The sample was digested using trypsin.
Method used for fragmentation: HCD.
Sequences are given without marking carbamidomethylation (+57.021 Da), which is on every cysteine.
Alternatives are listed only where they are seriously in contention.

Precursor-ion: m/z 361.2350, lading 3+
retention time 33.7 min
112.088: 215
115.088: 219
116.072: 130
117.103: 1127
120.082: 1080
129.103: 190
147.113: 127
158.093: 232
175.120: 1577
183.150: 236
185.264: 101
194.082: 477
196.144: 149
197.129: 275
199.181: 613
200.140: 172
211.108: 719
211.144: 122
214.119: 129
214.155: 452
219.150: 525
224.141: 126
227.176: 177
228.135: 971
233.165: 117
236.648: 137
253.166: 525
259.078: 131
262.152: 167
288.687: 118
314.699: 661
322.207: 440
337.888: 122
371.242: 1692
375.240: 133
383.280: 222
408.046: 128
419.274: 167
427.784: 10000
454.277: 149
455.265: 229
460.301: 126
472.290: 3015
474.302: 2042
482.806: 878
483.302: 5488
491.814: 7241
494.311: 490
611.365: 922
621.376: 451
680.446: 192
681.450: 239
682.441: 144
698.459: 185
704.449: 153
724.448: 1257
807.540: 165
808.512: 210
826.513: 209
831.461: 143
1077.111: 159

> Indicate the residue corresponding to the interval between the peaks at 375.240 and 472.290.
Observed difference: 97.050. Matching residue: proline (P). Residue mass: 97.053.

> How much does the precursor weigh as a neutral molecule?
First m/z − 1.00728, then × 3: 1080.683 Da.

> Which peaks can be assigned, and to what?
* 427.784 = y7^2+
* 491.814 = y8^2+
* 483.302 = y8-NH3^2+
* 472.290 = y4
* 371.242 = y6^2+
* 175.120 = y1
* 724.448 = y6-NH3
* 228.135 = b2
* 611.365 = y5-NH3
* 482.806 = y8-H2O^2+
* 211.108 = b2-NH3
* 314.699 = y5^2+
* 199.181 = internal LL-CO
* 183.150 = internal PL-CO
* 158.093 = y1-NH3
* 455.265 = y4-NH3
* 383.280 = internal LLR
* 112.088 = imm. R-NH3
* 227.176 = internal LL
* 200.140 = a2
* 419.274 = y7-NH3^2+
* 262.152 = y2
* 454.277 = y4-H2O
* 236.648 = y4^2+
* 375.240 = y3
* 211.144 = internal PL

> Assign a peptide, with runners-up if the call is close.
VQLLRPLSR
Match confidence: high, 99%

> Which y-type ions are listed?
y1, y2, y3, y4, y5, y6, y7 and y8.

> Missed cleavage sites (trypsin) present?
Zero.

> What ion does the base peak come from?
m/z: 427.784 | Ion: y7^2+ | Description: the last 7 residues (LLRPLSR), charge 2+

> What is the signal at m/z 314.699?
mz=314.699; ion=y5^2+; description=the last 5 residues (RPLSR), charge 2+